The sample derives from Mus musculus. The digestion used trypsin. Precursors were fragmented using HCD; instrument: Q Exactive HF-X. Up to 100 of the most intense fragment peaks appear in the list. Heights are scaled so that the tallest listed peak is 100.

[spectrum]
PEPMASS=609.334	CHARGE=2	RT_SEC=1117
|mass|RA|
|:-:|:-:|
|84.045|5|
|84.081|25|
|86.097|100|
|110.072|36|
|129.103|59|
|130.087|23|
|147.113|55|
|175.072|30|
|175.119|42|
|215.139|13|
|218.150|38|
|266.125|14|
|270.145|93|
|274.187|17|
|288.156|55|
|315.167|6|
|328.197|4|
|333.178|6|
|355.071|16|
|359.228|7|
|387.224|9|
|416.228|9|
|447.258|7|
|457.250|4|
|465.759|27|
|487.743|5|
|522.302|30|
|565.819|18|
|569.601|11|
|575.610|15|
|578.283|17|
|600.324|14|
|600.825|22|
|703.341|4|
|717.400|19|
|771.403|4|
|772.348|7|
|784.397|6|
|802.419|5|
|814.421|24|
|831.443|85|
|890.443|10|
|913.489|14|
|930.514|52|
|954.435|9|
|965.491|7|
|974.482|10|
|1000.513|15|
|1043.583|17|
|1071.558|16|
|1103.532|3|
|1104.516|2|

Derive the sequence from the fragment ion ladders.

Precursor at m/z 609.334 and 2+, hence neutral mass 1216.653 Da.

y ladder from the C-terminus, baseline water + proton = 19.018:
y1 147.113: +128.095 = K
y2 218.150: +71.037 = A
y4 447.258: +229.108 = a gap that fits Q + T (order open)
y6 717.400: +270.142 = a gap that fits N + R (order open)
y7 831.443: +114.043 = N
y8 930.514: +99.071 = V
MH+ minus the last y ion: 287.15 = a gap that fits M + R, or T + W (order open)

b series (read from the N-terminus; start 1.007, a proton):
b2 175.072: +174.065 = a gap that fits A + C, or S + S (order open)
b3 288.156: +113.084 = L/I
b4 387.224: +99.068 = V
b ion 771.403: +384.179 = a gap, not read here
b ion 1000.513: +229.110 = a gap that fits Q + T (order open)
b ion 1071.558: +71.045 = A
Remaining mass between the last b ion and MH+ - H2O: 128.09 = K

So far the sequence reads [174.065 Da]LVN[270.142 Da][229.110 Da]AK, with masses in place of the unread parts. Mass does not tell L from I, so L stands for either.

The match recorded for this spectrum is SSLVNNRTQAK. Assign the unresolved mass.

174.065 Da is SS, whose residues add up to 174.064.
270.142 Da is NR, whose residues add up to 270.144.
229.110 Da is TQ, whose residues add up to 229.106.
Total: 1216.652 Da calculated, 1216.653 Da from the precursor.

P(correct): 0.99
Peak labels: y_1 147.113, y_2 218.150, y_4 447.258, y_6 717.400, y_7 831.443, y_7++ 416.228, y_8 930.514, y_8++ 465.759, y_9++ 522.302, y_10++ 565.819, b_2 175.072, b_3 288.156, b_4 387.224, b_7 771.403, b_9 1000.513, b_10 1071.558, y_1-H2O 129.103, y_1-NH3 130.087, y_3-H2O 328.197, y_7-NH3 814.421, y_8-NH3 913.489, y_8-NH3++ 457.250, b_3-H2O 270.145, a_4 359.228, prec-H2O++ 600.324, prec-NH3++ 600.825, imm. Q-NH3 84.045, imm. K-NH3 84.081, imm. L/I 86.097